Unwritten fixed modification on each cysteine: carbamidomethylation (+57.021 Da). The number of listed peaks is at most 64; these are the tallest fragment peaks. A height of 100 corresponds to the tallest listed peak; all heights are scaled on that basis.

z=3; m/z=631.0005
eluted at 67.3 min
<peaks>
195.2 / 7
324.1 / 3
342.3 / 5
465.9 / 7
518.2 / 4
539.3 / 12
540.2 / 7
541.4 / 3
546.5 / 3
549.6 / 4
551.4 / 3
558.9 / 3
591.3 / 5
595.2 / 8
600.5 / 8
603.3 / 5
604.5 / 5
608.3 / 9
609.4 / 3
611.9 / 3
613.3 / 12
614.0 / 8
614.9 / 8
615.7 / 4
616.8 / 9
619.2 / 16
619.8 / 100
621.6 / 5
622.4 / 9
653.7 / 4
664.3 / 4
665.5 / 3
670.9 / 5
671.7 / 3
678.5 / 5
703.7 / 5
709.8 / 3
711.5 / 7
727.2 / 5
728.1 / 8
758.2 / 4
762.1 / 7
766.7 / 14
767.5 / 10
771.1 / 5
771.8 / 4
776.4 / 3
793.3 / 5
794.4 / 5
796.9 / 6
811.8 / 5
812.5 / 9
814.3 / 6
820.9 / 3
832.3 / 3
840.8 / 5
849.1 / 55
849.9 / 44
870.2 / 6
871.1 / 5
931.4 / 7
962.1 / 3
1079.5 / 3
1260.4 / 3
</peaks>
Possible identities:
1) GHFQNTEFHELISVVK(+6.02), probability 99%
Mods: a heavy SILAC label on K16
Molecular formula: C80[13C]6H129N23O25
Calculated mass: 1889.9731 Da
Matched intensity: 26%
Bonds covered: 9 of 15
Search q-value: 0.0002
Taxon: Mus musculus
Neutral mass: 1889.980 Da
Ions assigned: [(195.2, "b2"), (324.1, "b3-H2O"), (342.3, "b3"), (465.9, "y8^2"), (539.3, "y9^2"), (551.4, "y5"), (664.3, "y6"), (670.9, "b11^2"), (711.5, "y12^2"), (766.7, "y13-H2O^2"), (771.1, "b13^2"), (814.3, "b7"), (849.1, "y14^2"), (870.2, "b15^2")]

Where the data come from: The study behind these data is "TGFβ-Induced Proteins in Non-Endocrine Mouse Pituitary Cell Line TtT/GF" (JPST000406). Sample origin: Mus musculus. Experimental condition: strain: TtT/GF; material: cultured cells; silac mix: vehicle (light) and SB431542 TGFβ receptor I inhibitor (heavy); fraction: fraction 13. Protease used: trypsin. The data come from LTQ Orbitrap. Fragment masses are of low resolution, good to about 0.5 m/z.